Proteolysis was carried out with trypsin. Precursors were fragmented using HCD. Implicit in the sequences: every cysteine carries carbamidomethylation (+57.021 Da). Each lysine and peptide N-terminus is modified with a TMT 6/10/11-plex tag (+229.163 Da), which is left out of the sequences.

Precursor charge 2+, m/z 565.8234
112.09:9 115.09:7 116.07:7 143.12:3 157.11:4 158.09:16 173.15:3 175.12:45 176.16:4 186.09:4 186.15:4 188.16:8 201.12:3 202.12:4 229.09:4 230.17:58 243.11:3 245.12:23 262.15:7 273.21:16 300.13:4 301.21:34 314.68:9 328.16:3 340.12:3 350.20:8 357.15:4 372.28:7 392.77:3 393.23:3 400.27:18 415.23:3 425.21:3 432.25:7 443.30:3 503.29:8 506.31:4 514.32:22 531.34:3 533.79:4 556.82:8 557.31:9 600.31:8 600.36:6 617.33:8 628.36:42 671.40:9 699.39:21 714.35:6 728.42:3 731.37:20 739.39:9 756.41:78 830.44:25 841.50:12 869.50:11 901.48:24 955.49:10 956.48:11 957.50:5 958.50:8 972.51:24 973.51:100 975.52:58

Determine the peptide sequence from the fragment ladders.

Converting the precursor at m/z 565.8234 (2+) to neutral mass gives 1129.632 Da.

The y series is read from the C-terminus and starts from water plus a proton (19.018):
y1 175.12: +156.10 = R
y2 262.15: +87.03 = S
y4 432.25: +170.10 = a gap, perhaps A + V, or G + L/I
y5 503.29: +71.04 = A
y6 617.33: +114.04 = N
y7 731.37: +114.04 = N
y8 830.44: +99.07 = V
Intact peptide (MH+) less the final y ion: 300.20 = A with the terminal +229.16

b ions, from the N-terminus, starting at a proton (1.007):
b1 301.21: +300.20 = A with the terminal +229.16
b2 400.27: +99.06 = V
b3 514.32: +114.05 = N
b4 628.36: +114.04 = N
b5 699.39: +71.03 = A
b6 756.41: +57.02 = G
b7 869.50: +113.09 = L/I
Mass difference, last b ion to MH+ minus H2O: 243.13 = a gap, perhaps R + S

Match = AVNNAGISR, mass (calc.) = 1129.641 Da. The steps do not tell L from I, so the letters chosen there are not shown by the ladders.

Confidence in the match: near certain, 99%
Fragment matches: {"112.09": "R-NH3 immonium", "157.11": "y1-H2O", "158.09": "y1-NH3", "175.12": "y1", "186.09": "NA internal", "201.12": "IS internal", "229.09": "NN internal", "230.17": "cleaved tag", "243.11": "NAG internal", "245.12": "y2-NH3", "262.15": "y2", "273.21": "a1", "300.13": "NNA internal", "301.21": "b1", "328.16": "VNN internal", "357.15": "NNAG internal", "372.28": "a2", "400.27": "b2", "415.23": "y4-NH3", "432.25": "y4", "503.29": "y5", "514.32": "b3", "556.82": "precursor-H2O++", "557.31": "precursor-NH3++", "600.31": "y6-NH3", "600.36": "a4", "617.33": "y6", "628.36": "b4", "671.40": "a5", "699.39": "b5", "714.35": "y7-NH3", "728.42": "a6", "731.37": "y7", "739.39": "b6-NH3", "756.41": "b6", "830.44": "y8", "841.50": "a7", "869.50": "b7"}